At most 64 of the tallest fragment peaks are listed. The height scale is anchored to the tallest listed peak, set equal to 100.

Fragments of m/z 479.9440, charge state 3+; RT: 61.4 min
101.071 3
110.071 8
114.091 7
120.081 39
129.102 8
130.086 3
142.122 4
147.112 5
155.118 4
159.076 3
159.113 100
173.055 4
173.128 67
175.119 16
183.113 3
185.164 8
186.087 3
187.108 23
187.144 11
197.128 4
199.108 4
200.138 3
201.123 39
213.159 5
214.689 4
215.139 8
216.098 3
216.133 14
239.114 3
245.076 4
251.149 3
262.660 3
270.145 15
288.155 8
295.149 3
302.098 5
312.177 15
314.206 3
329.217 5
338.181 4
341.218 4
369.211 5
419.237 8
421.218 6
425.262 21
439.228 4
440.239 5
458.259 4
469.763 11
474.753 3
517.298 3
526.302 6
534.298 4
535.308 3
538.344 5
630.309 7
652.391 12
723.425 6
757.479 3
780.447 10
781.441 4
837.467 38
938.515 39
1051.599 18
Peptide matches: none found
Measured neutral mass: 1436.810 Da

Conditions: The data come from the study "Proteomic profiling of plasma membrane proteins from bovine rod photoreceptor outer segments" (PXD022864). The study's record names Bos taurus and Mus musculus. Recorded for this sample: material: retina serial section; section number: 4. The proteins underwent trypsin digestion. Spectra from Q Exactive HF, fragmentation method HCD.